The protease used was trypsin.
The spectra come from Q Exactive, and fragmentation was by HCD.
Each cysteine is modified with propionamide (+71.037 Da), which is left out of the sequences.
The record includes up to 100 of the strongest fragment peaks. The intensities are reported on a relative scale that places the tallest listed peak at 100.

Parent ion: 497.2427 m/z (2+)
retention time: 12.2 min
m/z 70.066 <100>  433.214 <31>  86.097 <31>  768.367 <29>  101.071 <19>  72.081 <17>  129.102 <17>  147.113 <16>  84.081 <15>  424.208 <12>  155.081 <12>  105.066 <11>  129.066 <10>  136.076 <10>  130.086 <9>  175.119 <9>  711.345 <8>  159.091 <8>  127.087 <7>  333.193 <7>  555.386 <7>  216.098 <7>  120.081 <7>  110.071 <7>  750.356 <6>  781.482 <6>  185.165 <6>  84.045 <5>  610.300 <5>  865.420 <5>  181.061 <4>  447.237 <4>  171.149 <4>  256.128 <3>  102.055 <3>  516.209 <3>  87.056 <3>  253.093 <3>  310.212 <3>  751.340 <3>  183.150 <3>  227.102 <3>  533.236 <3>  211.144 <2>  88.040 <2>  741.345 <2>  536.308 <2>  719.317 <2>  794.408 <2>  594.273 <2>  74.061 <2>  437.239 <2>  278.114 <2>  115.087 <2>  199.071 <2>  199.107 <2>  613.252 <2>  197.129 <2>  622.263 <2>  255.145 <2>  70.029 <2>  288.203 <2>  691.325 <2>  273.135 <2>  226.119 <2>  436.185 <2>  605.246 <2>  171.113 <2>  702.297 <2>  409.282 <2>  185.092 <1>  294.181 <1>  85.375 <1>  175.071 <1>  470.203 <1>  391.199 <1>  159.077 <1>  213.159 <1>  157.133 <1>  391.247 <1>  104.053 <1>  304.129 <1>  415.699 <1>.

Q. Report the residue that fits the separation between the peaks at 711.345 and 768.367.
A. With a residue mass of 57.021, glycine (G) matches the gap of 57.022.

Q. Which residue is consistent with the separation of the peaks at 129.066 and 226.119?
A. The two peaks differ by 97.053; this matches proline (P), residue mass 97.053.

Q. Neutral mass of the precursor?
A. Multiplying (m/z − 1.00728) by 2 gives a neutral mass of 992.471 Da.

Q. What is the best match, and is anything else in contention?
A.
* GAPGTYNWK, probability 99%

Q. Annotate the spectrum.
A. imm(P) = 70.066, imm(T) = 74.061, imm(K-NH3) = 84.081, imm(N) = 87.056, a2 = 101.071, int PG-CO = 127.087, b2 = 129.066, y1-H2O = 129.102, y1-NH3 = 130.086, imm(Y) = 136.076, y1 = 147.113, int PG = 155.081, int GT = 159.077, imm(W) = 159.091, b3 = 226.119, int PGT = 256.128, int YN = 278.114, y2 = 333.193, y7-H2O 2+ = 424.208, y7 2+ = 433.214, int GTYN = 436.185, y3 = 447.237, int PGTYN = 533.236, y4 = 610.300, y5 = 711.345, int PGTYNW = 719.317, y6-H2O = 750.356, y6-NH3 = 751.340, y6 = 768.367, y7 = 865.420